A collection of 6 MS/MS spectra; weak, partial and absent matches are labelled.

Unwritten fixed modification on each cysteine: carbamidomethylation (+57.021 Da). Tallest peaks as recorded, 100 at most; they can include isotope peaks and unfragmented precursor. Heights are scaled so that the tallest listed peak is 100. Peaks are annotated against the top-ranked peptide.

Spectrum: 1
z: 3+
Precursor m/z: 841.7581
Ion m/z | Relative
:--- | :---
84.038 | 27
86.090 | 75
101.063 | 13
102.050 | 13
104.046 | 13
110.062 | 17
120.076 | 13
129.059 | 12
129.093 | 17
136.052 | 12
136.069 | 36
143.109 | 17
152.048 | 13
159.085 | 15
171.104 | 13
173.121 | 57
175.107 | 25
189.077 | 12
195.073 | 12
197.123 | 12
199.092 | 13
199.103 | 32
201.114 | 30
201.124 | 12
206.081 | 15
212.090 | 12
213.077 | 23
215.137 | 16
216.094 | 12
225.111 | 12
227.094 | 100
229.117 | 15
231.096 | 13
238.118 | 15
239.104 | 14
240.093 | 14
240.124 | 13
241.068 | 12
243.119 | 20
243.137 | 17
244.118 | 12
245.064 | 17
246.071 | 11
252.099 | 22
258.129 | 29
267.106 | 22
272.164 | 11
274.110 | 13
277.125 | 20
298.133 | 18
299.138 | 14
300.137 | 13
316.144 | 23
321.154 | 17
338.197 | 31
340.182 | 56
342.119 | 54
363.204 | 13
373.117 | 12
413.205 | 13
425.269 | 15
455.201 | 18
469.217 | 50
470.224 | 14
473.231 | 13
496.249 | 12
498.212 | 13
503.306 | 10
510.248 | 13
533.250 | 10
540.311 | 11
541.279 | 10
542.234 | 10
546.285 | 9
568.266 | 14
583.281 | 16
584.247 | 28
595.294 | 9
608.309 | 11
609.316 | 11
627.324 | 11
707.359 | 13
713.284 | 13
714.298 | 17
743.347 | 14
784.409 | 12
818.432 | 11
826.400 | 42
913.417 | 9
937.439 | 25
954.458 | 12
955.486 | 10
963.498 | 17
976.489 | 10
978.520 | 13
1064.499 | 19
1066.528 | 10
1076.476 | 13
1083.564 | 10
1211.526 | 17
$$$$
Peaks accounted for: y3 +MYR = 469.217, y4 +D = 584.247, y5 +E = 713.284, y9 = 1211.526, b2 +SI = 201.124, b3 +D = 316.144, b4 +P = 413.205, b5 +E = 542.234, y2-NH3 = 321.154, b3-H2O = 298.133, y3 isotope = 470.224
Call: SIDPELISSVGLTEQQIEDMYR (strong)

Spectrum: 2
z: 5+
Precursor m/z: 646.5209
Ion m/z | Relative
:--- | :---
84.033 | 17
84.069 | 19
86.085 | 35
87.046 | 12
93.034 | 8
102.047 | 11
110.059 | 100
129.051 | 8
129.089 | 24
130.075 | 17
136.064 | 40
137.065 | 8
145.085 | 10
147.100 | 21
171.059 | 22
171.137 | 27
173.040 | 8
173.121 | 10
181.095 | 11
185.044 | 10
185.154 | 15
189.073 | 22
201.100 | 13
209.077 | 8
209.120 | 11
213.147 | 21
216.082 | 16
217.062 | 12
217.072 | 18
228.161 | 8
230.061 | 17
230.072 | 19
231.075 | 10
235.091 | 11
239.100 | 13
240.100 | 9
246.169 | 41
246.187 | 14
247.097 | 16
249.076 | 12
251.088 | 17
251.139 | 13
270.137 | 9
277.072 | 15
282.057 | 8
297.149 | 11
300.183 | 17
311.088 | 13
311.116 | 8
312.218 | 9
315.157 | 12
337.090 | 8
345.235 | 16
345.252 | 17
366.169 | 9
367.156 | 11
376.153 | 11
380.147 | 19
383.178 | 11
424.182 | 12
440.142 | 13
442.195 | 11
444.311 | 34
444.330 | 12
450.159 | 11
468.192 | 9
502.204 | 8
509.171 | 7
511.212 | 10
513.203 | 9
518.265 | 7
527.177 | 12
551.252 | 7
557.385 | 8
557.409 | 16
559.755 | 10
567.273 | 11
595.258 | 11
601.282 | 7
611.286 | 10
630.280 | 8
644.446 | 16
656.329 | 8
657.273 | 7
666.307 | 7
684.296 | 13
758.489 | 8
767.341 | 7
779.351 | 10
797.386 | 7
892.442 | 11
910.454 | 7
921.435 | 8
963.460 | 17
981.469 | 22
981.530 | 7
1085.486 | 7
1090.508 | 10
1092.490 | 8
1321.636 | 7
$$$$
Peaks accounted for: y2 +VK = 246.187, y3 +V = 345.252, y4 +V = 444.311, y5 +I = 557.409, y6 +S = 644.446, y7 +N = 758.489, b3 +TDY = 380.147, b4 +M(+15.99) = 527.177, b4-H2O = 509.171
Call: TDYM(+15.99)EPVTHTESGTAHIVLAEGDNSIVVVK (weak)

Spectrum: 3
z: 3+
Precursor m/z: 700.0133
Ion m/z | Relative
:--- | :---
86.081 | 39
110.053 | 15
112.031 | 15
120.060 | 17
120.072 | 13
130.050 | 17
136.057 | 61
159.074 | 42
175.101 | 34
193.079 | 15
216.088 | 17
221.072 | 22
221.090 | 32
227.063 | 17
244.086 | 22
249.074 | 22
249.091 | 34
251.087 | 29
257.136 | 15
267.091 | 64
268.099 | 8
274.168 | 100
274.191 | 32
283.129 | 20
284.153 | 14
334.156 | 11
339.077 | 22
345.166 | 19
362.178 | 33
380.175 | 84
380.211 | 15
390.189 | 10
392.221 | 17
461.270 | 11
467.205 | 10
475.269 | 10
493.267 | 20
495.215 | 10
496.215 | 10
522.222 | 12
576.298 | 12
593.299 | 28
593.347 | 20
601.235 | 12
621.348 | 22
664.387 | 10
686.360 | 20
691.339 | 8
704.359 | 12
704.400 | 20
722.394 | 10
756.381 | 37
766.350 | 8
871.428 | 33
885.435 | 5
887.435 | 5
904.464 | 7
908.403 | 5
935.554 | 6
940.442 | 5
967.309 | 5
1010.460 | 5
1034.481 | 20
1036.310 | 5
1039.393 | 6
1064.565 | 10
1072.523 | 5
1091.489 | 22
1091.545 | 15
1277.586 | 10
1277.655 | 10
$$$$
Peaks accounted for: y2 +VR = 274.191, y5 +FGD = 593.299, y6 +Y = 756.381, y8 +YD = 1034.481, y9 +G = 1091.489, y10 +W = 1277.586, b5 = 621.348, b6 +T = 722.394, b9 +VWG = 1064.565, b4-H2O = 475.269, a5 = 593.347
Call: EHLLQTVWGYDYFGDVR (strong)

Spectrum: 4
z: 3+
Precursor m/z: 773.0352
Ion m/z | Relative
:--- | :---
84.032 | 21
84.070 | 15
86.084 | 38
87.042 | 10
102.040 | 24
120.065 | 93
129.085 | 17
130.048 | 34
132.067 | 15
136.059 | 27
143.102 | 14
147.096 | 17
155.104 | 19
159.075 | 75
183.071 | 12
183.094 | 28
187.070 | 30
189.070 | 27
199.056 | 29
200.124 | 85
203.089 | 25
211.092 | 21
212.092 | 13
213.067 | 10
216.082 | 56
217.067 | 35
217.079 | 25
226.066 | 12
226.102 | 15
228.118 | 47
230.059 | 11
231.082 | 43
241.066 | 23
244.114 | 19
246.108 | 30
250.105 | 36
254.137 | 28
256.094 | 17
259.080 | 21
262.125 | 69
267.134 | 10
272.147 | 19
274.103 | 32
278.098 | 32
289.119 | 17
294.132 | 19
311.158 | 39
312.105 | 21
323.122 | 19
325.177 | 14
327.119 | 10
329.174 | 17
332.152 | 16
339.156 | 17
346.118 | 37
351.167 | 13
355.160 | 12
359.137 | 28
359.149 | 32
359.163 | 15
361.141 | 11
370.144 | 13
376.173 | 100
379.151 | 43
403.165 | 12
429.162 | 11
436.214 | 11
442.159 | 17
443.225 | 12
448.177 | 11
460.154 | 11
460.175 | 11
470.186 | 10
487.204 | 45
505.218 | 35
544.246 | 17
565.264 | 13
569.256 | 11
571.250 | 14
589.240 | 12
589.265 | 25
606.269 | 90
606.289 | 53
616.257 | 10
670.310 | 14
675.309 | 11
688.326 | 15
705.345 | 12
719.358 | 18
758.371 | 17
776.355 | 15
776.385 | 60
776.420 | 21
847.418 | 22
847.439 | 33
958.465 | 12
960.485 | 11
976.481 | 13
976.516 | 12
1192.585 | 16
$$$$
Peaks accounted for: y4 = 505.218, y5 +T = 606.269, y6 +L = 719.358, y7 +G = 776.385, y8 +A = 847.418, y12++ = 670.310, b4 = 443.225, b5 +Y = 606.289, b6 +V = 705.345, y3-NH3 = 359.163, y4-H2O++ = 244.114, y5-NH3 = 589.240, y7-H2O = 758.371, y9-H2O = 958.465, y10-H2O++ = 544.246, b5-NH3 = 589.265, b6-NH3 = 688.326
Call: NLTNYVSWFSEEAGLTENDK (strong)

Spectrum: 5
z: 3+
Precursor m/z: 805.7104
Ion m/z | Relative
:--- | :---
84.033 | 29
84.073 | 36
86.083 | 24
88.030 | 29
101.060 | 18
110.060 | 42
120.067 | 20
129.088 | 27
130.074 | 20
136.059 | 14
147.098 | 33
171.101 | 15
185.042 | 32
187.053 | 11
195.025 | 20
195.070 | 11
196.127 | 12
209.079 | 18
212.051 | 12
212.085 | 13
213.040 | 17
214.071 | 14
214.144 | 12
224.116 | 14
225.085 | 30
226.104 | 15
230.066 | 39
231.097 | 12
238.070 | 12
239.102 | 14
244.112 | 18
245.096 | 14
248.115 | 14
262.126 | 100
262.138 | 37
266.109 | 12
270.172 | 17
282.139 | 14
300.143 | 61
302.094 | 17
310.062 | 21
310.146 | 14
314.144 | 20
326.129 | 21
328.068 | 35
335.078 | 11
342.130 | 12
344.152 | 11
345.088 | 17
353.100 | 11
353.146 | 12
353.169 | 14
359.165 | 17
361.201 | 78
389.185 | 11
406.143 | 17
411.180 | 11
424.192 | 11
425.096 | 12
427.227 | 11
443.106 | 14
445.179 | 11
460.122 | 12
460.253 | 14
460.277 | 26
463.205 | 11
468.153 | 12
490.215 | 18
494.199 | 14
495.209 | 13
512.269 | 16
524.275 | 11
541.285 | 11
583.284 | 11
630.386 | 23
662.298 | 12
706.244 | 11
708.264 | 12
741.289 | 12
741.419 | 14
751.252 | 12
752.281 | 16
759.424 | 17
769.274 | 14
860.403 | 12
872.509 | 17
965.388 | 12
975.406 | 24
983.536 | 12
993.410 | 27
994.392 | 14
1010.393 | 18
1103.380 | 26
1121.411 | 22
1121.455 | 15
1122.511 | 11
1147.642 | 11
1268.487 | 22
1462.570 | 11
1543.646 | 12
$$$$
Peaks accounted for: y2 +DK = 262.138, y3 +V = 361.201, y4 +V = 460.277, y6 +GL = 630.386, y7 +E = 759.424, y8 +I = 872.509, b4 = 460.122, b7 +ATH = 769.274, b10 +SHQ = 1121.411, b11 +F = 1268.487, b12++ +M(+15.99) = 708.264, y7-H2O = 741.419, y9-NH3 = 983.536, b4-NH3 = 443.106, b7-H2O = 751.252
Call: DNDDATHSHQFM(+15.99)QIEGLVVDK (strong)

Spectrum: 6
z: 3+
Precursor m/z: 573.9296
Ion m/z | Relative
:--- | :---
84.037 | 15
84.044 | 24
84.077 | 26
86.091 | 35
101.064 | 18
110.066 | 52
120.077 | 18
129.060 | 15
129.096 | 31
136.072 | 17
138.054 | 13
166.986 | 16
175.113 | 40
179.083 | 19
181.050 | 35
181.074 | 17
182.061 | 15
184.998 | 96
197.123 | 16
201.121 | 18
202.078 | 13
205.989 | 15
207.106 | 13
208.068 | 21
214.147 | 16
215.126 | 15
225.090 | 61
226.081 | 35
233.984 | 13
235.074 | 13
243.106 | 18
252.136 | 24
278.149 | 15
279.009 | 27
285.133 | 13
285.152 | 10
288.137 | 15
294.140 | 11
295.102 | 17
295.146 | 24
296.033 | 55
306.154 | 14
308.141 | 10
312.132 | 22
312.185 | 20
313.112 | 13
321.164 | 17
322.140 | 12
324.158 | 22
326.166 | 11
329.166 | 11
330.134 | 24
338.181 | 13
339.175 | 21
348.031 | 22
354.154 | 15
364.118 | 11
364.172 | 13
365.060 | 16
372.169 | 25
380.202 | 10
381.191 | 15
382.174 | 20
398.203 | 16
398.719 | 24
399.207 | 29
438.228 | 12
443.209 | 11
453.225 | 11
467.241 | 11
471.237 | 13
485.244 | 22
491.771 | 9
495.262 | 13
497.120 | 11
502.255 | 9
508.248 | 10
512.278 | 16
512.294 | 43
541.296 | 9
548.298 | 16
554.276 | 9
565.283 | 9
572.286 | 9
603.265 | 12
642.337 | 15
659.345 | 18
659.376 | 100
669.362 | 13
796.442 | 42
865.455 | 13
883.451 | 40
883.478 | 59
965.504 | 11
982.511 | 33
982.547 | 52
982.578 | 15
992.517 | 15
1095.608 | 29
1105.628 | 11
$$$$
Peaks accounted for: y3 +SHR = 399.207, y4 +L = 512.294, y6++ +HF = 398.719, y7 +S = 883.451, y8 +V = 982.511, y8++ = 491.771, y9 +I = 1095.608, y9++ = 548.298, y11++ +NQ = 669.362, y2-NH3 = 295.146, y4-NH3 = 495.262, y5-NH3 = 642.337, y7-H2O = 865.455, y8-NH3 = 965.504, imm(Q-NH3) = 84.044
Call: S(+79.97)QSNQIVSHFLSHR (strong); or SQS(+79.97)NQIVSHFLSHR (very weak)
Positional isomers that this scan does not fully resolve.

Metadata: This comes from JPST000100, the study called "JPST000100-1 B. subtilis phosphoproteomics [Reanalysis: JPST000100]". Sample organism: Bacillus subtilis. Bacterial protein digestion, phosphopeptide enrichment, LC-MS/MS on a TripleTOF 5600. enzyme=trypsin. These spectra were measured on TripleTOF 5600.